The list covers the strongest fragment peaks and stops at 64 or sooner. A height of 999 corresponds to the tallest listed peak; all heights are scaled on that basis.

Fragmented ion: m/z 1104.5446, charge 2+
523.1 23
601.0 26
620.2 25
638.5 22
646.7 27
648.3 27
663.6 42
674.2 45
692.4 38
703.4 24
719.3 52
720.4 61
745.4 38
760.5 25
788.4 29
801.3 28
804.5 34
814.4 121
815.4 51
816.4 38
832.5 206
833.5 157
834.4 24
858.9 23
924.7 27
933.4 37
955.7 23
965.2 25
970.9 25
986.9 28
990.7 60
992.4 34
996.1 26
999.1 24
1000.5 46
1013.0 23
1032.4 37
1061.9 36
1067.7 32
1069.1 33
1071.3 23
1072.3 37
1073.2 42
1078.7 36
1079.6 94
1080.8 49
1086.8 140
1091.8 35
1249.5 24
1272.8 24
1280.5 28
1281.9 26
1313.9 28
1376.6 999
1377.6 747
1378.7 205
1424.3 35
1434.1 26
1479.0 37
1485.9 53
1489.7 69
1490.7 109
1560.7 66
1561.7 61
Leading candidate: GLAGYWAIPAESPTAM(+15.99)VGSWK [0.90]
Modified residues: oxidation on M16; Chemical formula: C102H150N24O29S; Precursor error: +1.1 ppm; Intensity explained: 57%; Backbone bonds with an ion: 6 of 20; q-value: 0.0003; Taxon: Ceratopteris richardii
Fragment assignments:
992.4  y_9
1079.6  y_10
1376.6  y_13
1489.7  y_14
745.4  y_14++
1560.7  y_15
648.3  b_6
719.3  b_7
832.5  b_8
1000.5  b_10
814.4  b_8-H2O
620.2  a_6
804.5  a_8
815.4  b_8-H2O M+1
1377.6  y_13 M+1
1561.7  y_15 M+1

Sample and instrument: This sample is of Ceratopteris richardii origin. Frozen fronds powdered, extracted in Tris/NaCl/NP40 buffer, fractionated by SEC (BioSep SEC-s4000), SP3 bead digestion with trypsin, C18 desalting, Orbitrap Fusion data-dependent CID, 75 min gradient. Conditions of this sample: run type: fraction series; material: frond extract; extract: native extract, size exclusion chromatography. Enzyme: trypsin. Instrument | Orbitrap Fusion. Fragment m/z values are accurate only to about 0.5.